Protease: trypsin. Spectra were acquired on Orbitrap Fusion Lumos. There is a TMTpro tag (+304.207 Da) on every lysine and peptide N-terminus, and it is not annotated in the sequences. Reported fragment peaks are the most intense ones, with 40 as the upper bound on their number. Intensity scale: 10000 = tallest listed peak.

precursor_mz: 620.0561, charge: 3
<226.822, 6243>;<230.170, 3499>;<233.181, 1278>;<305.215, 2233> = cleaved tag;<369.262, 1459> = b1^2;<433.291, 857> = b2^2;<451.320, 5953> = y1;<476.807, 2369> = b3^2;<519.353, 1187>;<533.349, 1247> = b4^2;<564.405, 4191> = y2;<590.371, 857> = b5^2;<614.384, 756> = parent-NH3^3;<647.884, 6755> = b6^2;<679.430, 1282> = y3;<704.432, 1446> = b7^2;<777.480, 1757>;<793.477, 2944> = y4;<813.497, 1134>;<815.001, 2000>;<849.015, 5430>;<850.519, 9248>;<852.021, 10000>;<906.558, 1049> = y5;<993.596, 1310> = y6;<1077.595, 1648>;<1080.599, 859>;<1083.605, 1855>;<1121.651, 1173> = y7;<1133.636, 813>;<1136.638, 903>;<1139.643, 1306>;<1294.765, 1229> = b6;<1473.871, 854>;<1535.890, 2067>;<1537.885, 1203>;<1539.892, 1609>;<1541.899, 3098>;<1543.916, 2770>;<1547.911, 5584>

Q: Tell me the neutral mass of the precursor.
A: Neutral mass: 1857.146 Da; formula: (m/z − 1.00728) × 3.

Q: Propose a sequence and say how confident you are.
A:
1. KQSINDLK 99%

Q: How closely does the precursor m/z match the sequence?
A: The calculated value is m/z 620.0575, and the resulting error is -2.2 ppm.